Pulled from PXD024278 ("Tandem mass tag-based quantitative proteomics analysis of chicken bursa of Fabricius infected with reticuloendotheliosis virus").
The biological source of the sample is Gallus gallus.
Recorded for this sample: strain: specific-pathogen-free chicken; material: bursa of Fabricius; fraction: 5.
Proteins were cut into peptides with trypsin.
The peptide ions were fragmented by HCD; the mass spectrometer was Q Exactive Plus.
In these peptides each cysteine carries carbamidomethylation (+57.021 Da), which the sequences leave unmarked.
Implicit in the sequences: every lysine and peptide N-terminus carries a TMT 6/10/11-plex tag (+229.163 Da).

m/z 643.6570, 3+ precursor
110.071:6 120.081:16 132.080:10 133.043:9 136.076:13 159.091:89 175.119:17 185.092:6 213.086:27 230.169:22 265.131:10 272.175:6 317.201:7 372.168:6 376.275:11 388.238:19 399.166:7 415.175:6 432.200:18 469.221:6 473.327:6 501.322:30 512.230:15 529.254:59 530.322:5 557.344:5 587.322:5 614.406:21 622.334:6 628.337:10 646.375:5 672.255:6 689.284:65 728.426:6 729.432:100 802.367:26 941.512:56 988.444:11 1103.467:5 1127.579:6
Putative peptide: SALLDPDWICPPCR
Match confidence: 0.99
Modifications: only the fixed ones | Formula: C82[13C]4H134N21[15N]O24S2 | Calculated mass: 1927.9487 Da | Bond coverage: 12 of 13 | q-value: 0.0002 | Precursor neutral mass: 1927.949 Da
Marked peaks: 133.043: immonium C(cam); 159.091: immonium W; 175.119: y1; 185.092: int. DP-28; 213.086: int. DP; 230.169: intact tag; 265.131: y4^2; 317.201: b1; 388.238: b2; 399.166: int. PDW; 415.175: y3-17; 432.200: y3; 473.327: a3; 501.322: b3; 512.230: y4-17; 529.254: y4; 614.406: b4; 672.255: y5-17; 689.284: y5; 729.432: b5; 802.367: y6; 941.512: b7; 988.444: y7; 1103.467: y8